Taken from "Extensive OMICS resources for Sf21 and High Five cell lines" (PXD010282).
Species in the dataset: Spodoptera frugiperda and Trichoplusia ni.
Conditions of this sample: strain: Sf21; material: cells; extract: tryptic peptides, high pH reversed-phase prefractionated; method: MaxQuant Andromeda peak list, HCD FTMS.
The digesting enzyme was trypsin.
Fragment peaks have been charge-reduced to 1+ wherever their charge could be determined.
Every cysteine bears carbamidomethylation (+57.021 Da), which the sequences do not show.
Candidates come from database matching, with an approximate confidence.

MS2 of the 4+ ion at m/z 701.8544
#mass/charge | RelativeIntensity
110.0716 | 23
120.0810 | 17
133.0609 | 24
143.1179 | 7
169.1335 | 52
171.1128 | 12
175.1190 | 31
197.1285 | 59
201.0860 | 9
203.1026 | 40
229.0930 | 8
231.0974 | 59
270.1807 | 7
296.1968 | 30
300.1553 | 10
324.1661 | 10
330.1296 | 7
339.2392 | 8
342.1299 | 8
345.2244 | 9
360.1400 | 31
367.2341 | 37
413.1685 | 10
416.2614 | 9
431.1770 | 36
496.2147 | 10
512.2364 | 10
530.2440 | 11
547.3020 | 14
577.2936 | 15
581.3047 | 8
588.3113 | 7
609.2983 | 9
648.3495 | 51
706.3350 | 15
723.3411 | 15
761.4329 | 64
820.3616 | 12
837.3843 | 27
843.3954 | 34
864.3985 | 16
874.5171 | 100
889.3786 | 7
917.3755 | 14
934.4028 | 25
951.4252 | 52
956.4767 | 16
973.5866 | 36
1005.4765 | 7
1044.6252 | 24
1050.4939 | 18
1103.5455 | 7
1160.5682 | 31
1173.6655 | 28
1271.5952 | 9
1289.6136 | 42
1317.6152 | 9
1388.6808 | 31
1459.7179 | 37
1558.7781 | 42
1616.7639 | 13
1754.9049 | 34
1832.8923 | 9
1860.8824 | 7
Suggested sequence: SVHGDLNNNVPVVAVEGFLHESVTDR
Estimated confidence: 0.99
Modified residues: none
Chemical formula: C121H190N36O41
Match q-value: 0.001
Peak labels: 110.07: imm. H; 120.08: imm. F; 175.12: y(1); 270.18: int(VVA); 296.20: int(VPV); 300.16: int(AVE); 324.17: b(3); 367.23: int(PVVA); 496.21: b(5); 577.29: y(5); 581.30: a(6); 609.30: b(6); 706.34: y(6); 723.34: b(7); 820.36: b(8)-NH3; 837.38: b(8); 843.40: y(7); 934.40: b(9)-NH3; 951.43: b(9); 956.48: y(8); 1050.49: b(10); 1103.55: y(9); 1160.57: y(10); 1271.60: y(11)-H2O; 1289.61: y(11); 1388.68: y(12); 1459.72: y(13); 1558.78: y(14); 1754.90: y(16)